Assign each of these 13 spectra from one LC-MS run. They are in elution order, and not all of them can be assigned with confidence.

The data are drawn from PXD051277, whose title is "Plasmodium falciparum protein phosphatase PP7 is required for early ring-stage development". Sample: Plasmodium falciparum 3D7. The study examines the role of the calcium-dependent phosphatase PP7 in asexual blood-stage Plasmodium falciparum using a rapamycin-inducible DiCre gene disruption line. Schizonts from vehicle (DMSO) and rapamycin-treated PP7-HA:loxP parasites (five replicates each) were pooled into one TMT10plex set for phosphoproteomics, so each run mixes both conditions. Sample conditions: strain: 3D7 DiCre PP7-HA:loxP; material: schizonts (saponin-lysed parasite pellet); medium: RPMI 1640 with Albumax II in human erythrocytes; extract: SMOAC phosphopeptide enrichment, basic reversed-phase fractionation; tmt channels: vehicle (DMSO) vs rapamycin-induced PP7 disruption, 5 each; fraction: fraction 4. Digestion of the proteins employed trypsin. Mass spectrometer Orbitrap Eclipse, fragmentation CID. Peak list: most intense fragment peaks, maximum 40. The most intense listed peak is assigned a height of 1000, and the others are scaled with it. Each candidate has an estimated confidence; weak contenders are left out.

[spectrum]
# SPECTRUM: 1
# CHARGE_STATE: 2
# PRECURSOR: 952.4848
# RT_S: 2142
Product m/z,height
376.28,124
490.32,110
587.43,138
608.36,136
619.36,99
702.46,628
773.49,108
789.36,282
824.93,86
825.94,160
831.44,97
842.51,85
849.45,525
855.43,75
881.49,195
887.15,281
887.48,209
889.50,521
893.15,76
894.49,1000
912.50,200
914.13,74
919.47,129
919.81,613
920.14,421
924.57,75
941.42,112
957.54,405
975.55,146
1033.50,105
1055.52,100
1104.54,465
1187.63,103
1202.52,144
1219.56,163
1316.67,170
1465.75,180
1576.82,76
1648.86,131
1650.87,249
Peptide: (tmt)-K(tmt)DAS(ph)DTEENK(tmt) (confidence 0.98)
Theoretical neutral mass: 1902.9544 Da; Precursor neutral mass: 1902.955 Da
Matched peaks: 376.28 (y1), 490.32 (y2), 619.36 (y3), 849.45 (y5), 1202.52 (y8), 587.43 (b1), 702.46 (b2), 773.49 (b3), 1055.52 (b5), 831.44 (y5-18), 1033.50 (y7-98), 1104.54 (y8-98), 1219.56 (y9-98), 842.51 (b4-98), 957.54 (b5-98), 1187.63 (b7-98), 1316.67 (b8-98)

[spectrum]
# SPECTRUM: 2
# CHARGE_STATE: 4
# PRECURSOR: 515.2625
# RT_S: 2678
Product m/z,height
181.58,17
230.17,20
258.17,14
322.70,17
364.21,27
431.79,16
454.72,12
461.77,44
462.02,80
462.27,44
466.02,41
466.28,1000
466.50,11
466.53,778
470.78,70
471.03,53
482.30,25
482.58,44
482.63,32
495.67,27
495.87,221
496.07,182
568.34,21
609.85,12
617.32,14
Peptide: (tmt)-K(tmt)LHS(ph)NDT(ph)EALRR (confidence 0.90)
Theoretical neutral mass: 2057.0226 Da; Precursor neutral mass: 2057.021 Da
Matched peaks: 258.17 (y4^2), 322.70 (y5^2), 617.32 (b6^2), 364.21 (y6-98^2), 568.34 (b6-98^2), 230.17 (tag ion)

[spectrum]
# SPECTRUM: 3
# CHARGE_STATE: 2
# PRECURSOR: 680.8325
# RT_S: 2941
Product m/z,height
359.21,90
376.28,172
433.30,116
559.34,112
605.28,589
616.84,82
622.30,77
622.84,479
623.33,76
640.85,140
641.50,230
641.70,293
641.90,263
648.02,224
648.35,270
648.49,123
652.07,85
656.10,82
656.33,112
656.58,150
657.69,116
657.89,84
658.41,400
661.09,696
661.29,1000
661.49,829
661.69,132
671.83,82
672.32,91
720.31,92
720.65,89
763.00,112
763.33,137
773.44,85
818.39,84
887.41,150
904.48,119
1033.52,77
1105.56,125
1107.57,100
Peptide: (tmt)-EMDVNS(ph)K(tmt) (confidence 0.99)
Theoretical neutral mass: 1359.6511 Da; Precursor neutral mass: 1359.650 Da
Matched peaks: 376.28 (y1), 359.21 (b1), 605.28 (b3), 818.39 (b5), 559.34 (y3-98), 658.41 (y4-98), 773.44 (y5-98), 904.48 (y6-98), 887.41 (b6-98), 671.83 (precursor-18^2), 672.32 (precursor-17^2)

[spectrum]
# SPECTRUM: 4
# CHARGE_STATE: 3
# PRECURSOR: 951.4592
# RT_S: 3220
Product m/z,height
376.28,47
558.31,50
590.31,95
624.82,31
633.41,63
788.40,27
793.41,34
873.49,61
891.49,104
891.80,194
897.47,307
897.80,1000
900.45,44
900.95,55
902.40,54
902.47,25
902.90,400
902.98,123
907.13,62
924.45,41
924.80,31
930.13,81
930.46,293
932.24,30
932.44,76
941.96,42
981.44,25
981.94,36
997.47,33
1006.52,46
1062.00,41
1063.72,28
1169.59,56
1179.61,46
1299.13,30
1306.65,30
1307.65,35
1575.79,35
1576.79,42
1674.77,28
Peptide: (tmt)-SM(ox)NEK(tmt)DS(ph)SIHYDEEGTVK(tmt) (confidence 0.75); alternatively (tmt)-SM(ox)NEK(tmt)DSS(ph)IHYDEEGTVK(tmt) (confidence 0.15)
Positional isomers that this scan does not fully resolve.
Precursor neutral mass: 2851.356 Da
Matched peaks for the leading candidate: 376.28 (y1), 633.41 (y4), 891.49 (y6), 1006.52 (y7), 1169.59 (y8), 1306.65 (y9), 1179.61 (b6), 590.31 (b6^2), 981.44 (b12^2), 873.49 (y6-18), 1575.79 (y12-98), 788.40 (y12-98^2), 624.82 (b7-98^2), 793.41 (b10-98^2), 932.44 (b12-98^2), 930.13 (precursor-64^3), 981.94 (b12^2+i), 1307.65 (y9+i), 1576.79 (y12-98+i)

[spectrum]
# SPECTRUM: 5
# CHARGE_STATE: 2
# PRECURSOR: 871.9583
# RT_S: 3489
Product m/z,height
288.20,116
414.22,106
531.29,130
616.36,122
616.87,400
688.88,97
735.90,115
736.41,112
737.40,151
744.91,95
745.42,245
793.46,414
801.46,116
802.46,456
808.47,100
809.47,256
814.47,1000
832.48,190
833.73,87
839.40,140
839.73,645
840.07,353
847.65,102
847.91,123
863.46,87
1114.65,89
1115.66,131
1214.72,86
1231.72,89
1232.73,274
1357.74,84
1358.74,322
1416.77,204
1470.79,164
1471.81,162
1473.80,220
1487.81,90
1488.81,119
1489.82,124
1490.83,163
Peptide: (tmt)-S(ph)DTK(tmt)LENEIR (confidence 0.90)
Theoretical neutral mass: 1741.9017 Da; Precursor neutral mass: 1741.902 Da
Matched peaks: 288.20 (y2), 531.29 (y4), 1231.72 (y8), 616.36 (y8^2), 1214.72 (y8-17), 414.22 (b2-98), 1114.65 (b6-98), 1357.74 (b8-98), 863.46 (precursor-17^2)

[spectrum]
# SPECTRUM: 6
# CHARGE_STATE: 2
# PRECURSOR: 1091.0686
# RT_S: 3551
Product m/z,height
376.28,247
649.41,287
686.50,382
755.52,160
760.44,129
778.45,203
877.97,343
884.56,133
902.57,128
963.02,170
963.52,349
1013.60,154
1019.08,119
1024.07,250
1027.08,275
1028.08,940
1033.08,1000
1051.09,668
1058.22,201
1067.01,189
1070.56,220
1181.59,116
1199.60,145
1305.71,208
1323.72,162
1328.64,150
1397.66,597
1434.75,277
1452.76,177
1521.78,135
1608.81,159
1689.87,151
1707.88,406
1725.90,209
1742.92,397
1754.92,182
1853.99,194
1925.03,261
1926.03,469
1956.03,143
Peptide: (tmt)-VK(tmt)S(ph)EEYEESSVK(tmt) (confidence 0.99)
Theoretical neutral mass: 2180.1222 Da; Precursor neutral mass: 2180.123 Da
Matched peaks: 376.28 (y1), 649.41 (y4), 778.45 (y5), 1070.56 (y7), 1199.60 (y8), 1328.64 (y9), 686.50 (b2), 760.44 (y5-18), 1181.59 (y8-18), 1397.66 (y10-98), 1754.92 (y11-98), 877.97 (y11-98^2), 755.52 (b3-98), 884.56 (b4-98), 1013.60 (b5-98), 1305.71 (b7-98), 1434.75 (b8-98), 1521.78 (b9-98), 1608.81 (b10-98), 1707.88 (b11-98)

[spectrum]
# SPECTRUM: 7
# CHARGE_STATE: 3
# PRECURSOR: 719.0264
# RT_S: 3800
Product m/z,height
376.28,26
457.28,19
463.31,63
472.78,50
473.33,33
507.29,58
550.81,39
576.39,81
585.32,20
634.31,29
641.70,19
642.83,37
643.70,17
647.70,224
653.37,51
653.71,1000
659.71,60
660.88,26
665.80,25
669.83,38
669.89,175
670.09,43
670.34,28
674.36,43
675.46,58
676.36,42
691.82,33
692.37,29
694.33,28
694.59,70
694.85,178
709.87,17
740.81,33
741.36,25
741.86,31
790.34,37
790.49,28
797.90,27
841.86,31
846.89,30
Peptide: (tmt)-NK(tmt)NES(ph)SS(ph)DVLSK(tmt) (confidence 0.75); alternatively (tmt)-NK(tmt)NES(ph)S(ph)SDVLSK(tmt) (confidence 0.15); alternatively (tmt)-NK(tmt)NESS(ph)S(ph)DVLSK(tmt) (confidence 0.05)
Positional isomers that this scan does not fully resolve.
Precursor neutral mass: 2154.057 Da
Matched peaks for the leading candidate: 376.28 (y1), 463.31 (y2), 576.39 (y3), 675.46 (y4), 790.49 (y5), 472.78 (b4^2), 740.81 (b8^2), 790.34 (b9^2), 846.89 (b10^2), 507.29 (b5-98^2), 550.81 (b6-98^2), 634.31 (b7-98^2), 691.82 (b8-98^2), 741.36 (b9-98^2), 797.90 (b10-98^2), 741.86 (b9-98^2+i)

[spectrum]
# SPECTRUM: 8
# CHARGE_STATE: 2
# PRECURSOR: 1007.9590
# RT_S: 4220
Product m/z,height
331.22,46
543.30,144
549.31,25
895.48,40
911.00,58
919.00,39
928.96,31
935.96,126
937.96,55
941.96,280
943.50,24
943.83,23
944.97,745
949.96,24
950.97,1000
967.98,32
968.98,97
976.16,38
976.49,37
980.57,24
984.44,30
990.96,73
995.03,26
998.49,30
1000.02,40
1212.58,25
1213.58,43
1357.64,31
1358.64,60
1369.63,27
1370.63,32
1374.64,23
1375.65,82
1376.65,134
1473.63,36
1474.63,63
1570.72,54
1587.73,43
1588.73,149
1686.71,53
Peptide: (tmt)-TPDYYQSQSS(ph)FVQR (confidence 0.45); alternatively (tmt)-TPDYYQSQS(ph)SFVQR (confidence 0.35); alternatively (tmt)-TPDYYQS(ph)QSSFVQR (confidence 0.05)
Positional isomers that this scan does not fully resolve.
Precursor neutral mass: 2013.903 Da
Matched peaks for the leading candidate: 549.31 (y4), 331.22 (b1), 543.30 (b3), 1212.58 (b8), 1374.64 (y11-98)

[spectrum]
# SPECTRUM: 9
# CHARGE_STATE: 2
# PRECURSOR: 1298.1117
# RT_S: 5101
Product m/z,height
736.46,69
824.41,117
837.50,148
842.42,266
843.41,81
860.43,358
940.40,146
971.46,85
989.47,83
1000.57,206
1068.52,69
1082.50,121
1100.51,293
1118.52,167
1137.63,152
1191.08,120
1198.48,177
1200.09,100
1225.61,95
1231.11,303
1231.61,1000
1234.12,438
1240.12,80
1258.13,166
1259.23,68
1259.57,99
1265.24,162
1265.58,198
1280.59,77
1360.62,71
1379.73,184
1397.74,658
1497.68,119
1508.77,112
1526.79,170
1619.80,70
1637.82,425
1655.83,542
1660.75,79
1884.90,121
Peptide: (tmt)-NS(ph)SINDEEPYHYTNFVK(tmt) (confidence 0.55); alternatively (tmt)-NSS(ph)INDEEPYHYTNFVK(tmt) (confidence 0.45)
Positional isomers that this scan does not fully resolve.
Precursor neutral mass: 2594.209 Da
Matched peaks for the leading candidate: 736.46 (y4), 837.50 (y5), 1000.57 (y6), 1137.63 (y7), 1397.74 (y9), 1526.79 (y10), 1655.83 (y11), 1884.90 (y13), 940.40 (b6), 1198.48 (b8), 1379.73 (y9-18), 1508.77 (y10-18), 1637.82 (y11-18), 842.42 (b6-98), 971.46 (b7-98), 1100.51 (b8-98), 1360.62 (b10-98), 1497.68 (b11-98), 1660.75 (b12-98)

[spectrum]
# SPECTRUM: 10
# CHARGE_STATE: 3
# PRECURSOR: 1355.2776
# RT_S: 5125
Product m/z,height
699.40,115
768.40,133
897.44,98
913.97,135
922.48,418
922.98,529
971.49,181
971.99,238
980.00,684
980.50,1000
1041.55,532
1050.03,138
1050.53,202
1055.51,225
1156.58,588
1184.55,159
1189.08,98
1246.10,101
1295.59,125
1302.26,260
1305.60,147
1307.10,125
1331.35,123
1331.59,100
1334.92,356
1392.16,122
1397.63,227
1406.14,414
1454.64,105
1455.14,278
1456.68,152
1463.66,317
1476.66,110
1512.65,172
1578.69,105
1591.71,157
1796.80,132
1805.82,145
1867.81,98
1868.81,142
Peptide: (tmt)-QNINLNDDNTK(tmt)DDAS(ph)NYNYEESAEC(cam)TMK(tmt) (confidence 0.90)
Theoretical neutral mass: 4062.8069 Da; Precursor neutral mass: 4062.811 Da
Matched peaks: 768.40 (y4), 897.44 (y5), 1055.51 (y7), 1184.55 (y8), 1476.66 (y10), 1867.81 (y13), 1796.80 (y26^2), 699.40 (b4), 1041.55 (b7), 1156.58 (b8), 922.48 (b12^2), 980.00 (b13^2), 1295.59 (y9-18), 913.97 (b12-17^2), 971.49 (b13-17^2), 1050.03 (b15-98^2), 922.98 (b12^2+i), 971.99 (b13-17^2+i), 980.50 (b13^2+i), 1050.53 (b15-98^2+i), 1868.81 (y13+i)

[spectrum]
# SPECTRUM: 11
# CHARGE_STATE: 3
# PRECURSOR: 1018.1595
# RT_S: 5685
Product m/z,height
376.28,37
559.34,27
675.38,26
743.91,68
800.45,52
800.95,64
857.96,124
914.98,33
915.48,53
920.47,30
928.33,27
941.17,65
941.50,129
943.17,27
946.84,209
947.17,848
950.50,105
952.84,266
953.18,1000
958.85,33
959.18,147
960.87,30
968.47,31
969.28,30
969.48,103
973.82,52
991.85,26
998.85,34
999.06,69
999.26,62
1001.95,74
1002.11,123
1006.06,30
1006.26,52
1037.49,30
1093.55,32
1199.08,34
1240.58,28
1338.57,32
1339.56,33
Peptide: (tmt)-NK(tmt)IENYEHIDNASS(ph)EIS(ph)NK(tmt) (confidence 0.75); alternatively (tmt)-NK(tmt)IENYEHIDNAS(ph)SEIS(ph)NK(tmt) (confidence 0.15); alternatively (tmt)-NK(tmt)IENYEHIDNAS(ph)S(ph)EISNK(tmt) (confidence 0.05)
Positional isomers that this scan does not fully resolve.
Precursor neutral mass: 3051.457 Da
Matched peaks for the leading candidate: 376.28 (y1), 1338.57 (y9), 675.38 (b7^2), 743.91 (b8^2), 800.45 (b9^2), 857.96 (b10^2), 914.98 (b11^2), 950.50 (b12^2), 559.34 (y3-98), 968.47 (y6-98), 1240.58 (y9-98), 941.50 (b12-18^2), 800.95 (b9^2+i), 915.48 (b11^2+i), 1339.56 (y9+i)

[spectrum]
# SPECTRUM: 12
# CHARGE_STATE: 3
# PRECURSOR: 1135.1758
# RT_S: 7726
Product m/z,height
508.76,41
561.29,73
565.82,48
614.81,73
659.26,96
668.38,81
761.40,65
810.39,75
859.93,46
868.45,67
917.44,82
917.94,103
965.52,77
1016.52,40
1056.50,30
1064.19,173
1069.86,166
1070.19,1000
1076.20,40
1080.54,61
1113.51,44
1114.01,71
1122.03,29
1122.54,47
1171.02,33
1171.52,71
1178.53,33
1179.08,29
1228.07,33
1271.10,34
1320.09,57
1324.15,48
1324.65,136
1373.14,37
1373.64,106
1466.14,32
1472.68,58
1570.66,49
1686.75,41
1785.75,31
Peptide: (tmt)-S(ph)FDK(tmt)PDIYDVDYNDDIS(ph)DYEK(tmt) (confidence 0.90)
Theoretical neutral mass: 3402.5078 Da; Precursor neutral mass: 3402.506 Da
Matched peaks: 668.38 (y3), 1178.53 (y7), 1570.66 (y10), 1373.14 (y18^2), 659.26 (b3), 1016.52 (b4), 508.76 (b4^2), 614.81 (b6^2), 810.39 (b9^2), 859.93 (b10^2), 917.44 (b11^2), 1113.51 (b14^2), 1171.02 (b15^2), 965.52 (y6-98), 1080.54 (y7-98), 1472.68 (y10-98), 1324.15 (y18-98^2), 561.29 (b3-98), 565.82 (b6-98^2), 761.40 (b9-98^2), 868.45 (b11-98^2), 1122.03 (b15-98^2), 917.94 (b11^2+i), 1114.01 (b14^2+i), 1122.54 (b15-98^2+i), 1171.52 (b15^2+i), 1324.65 (y18-98^2+i), 1373.64 (y18^2+i)

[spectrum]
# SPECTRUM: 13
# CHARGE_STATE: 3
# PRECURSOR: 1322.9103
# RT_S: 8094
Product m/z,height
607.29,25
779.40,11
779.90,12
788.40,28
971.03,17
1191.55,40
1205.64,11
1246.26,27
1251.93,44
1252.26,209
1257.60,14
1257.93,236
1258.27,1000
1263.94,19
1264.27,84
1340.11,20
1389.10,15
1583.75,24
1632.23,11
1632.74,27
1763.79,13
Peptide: (tmt)-DFDNNIQDTNLFS(ph)S(ph)EFDEELNEYRHEK(tmt) (confidence 0.25); alternatively (tmt)-DFDNNIQDT(ph)NLFSS(ph)EFDEELNEYRHEK(tmt) (confidence 0.15); alternatively (tmt)-DFDNNIQDT(ph)NLFS(ph)SEFDEELNEYRHEK(tmt) (confidence 0.15); alternatively another sequence or form (confidence 0.45)
Positional isomers that this scan does not fully resolve.
Precursor neutral mass: 3965.709 Da
Matched peaks for the leading candidate: 788.40 (y10^2), 607.29 (b3), 1191.55 (b8), 779.40 (y10-18^2), 779.90 (y10-17^2)